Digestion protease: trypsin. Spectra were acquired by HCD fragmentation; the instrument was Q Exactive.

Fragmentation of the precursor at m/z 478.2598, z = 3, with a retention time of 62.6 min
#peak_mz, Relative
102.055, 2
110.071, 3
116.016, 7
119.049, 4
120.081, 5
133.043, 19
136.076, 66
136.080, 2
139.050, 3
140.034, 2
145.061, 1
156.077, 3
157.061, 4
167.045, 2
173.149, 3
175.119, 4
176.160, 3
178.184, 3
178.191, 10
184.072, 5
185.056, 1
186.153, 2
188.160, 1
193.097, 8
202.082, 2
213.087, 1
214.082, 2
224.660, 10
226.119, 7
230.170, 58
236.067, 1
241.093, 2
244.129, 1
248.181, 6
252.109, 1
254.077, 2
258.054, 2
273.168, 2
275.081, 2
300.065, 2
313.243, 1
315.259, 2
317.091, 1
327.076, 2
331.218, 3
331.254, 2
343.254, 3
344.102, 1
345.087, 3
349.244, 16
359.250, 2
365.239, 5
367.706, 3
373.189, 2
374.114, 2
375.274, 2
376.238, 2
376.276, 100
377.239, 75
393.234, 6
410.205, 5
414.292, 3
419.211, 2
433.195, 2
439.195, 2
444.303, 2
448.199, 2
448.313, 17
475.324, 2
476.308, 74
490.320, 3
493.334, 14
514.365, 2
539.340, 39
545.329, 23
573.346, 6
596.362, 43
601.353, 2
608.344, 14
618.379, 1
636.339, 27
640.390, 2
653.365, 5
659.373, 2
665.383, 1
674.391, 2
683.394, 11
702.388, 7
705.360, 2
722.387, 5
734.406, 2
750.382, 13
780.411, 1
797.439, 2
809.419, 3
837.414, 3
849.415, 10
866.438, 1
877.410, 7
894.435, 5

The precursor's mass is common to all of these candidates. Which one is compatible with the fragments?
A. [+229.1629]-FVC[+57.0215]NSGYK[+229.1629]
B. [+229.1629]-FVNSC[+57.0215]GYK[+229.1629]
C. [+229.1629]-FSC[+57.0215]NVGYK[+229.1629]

It's A: [+229.1629]-FVC[+57.0215]NSGYK[+229.1629].

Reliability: 99%
Assigned peaks: 376.276 y1+, 377.239 b1+, 476.308 b2+, 136.076 imm(Y), 230.170 whole tag, 596.362 y3+, 539.340 y2+, 636.339 b3+, 133.043 imm(C(cam)), 448.313 a2+, 349.244 a1+, 608.344 a3+, 750.382 b4+, 683.394 y4+, 877.410 b6-NH3+, 120.081 imm(F), 722.387 a4+, 184.072 int(NS-H2O), 894.435 b6+, 837.414 b5+, 809.419 a5+, 359.250 y1-NH3+, 275.081 int(C[+57.0215]N), 797.439 y5+, 202.082 int(NS), 780.411 y5-NH3+, 665.383 y4-H2O+, 866.438 a6+, 145.061 int(SG)